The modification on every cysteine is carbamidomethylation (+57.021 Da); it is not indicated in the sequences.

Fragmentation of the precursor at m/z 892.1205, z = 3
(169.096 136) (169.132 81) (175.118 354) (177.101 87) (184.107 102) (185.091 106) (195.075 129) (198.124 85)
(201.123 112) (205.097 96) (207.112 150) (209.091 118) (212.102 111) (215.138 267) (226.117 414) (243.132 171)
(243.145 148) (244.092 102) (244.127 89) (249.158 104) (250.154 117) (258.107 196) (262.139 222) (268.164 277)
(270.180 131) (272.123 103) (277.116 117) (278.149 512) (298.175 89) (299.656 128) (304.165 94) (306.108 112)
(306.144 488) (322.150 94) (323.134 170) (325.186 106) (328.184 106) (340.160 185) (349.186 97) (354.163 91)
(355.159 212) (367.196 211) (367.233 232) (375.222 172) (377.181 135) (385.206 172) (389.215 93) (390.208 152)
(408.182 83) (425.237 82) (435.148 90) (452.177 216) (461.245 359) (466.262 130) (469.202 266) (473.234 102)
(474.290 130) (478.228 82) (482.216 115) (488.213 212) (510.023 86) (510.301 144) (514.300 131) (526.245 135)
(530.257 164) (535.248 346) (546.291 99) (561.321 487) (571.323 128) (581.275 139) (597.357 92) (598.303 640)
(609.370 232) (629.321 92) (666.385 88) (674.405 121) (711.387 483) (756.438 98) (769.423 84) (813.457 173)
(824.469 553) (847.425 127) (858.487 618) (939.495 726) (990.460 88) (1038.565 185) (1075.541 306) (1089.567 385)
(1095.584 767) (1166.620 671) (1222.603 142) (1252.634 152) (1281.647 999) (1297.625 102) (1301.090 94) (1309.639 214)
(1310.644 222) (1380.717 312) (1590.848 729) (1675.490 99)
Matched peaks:
858.487 → y8
561.321 → y5
226.117 → b2-NH3
1089.567 → b10
1075.541 → y10
268.164 → int(PAV)
609.370 → b6
367.233 → int(PAVV)
262.139 → y2
1310.644 → y12 iso1
1309.639 → y12
813.457 → b8
375.222 → y3
385.206 → int(PSIS)
1252.634 → b11
243.145 → b2
510.301 → b5
1222.603 → y11
270.180 → int(AVV)
514.300 → int(PAVVF)
474.290 → y4
571.323 → int(PAVVFG)
674.405 → y6
328.184 → int(VID)
756.438 → b7
304.165 → int(VFG)
597.357 → int(PSISVI)
298.175 → int(PSI)
244.127 → y2-H2O
Candidates, best first:
* NKPAVVFGFEYLSFGCPSISVIDK, probability 99%
Mods: only the fixed ones | Chemical formula: C125H188N28O35S | Precursor mass error: -4.3 ppm | Cleavages seen: 16 of 23 | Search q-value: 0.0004 | Protein's organism: Flavobacterium johnsoniae | Order not shown by the fragments: N1-K2, P3-V5, F9-E10, G15-C16, P17-S18, D23-K24

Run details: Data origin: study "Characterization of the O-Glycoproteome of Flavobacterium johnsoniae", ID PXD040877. organism=Flavobacterium johnsoniae UW101. Experimental condition: strain: UW101; material: soluble fraction; extract: SDS-PAGE gel bands, trypsin digest. Peptides were produced with trypsin as the protease. Run on Orbitrap Fusion Lumos.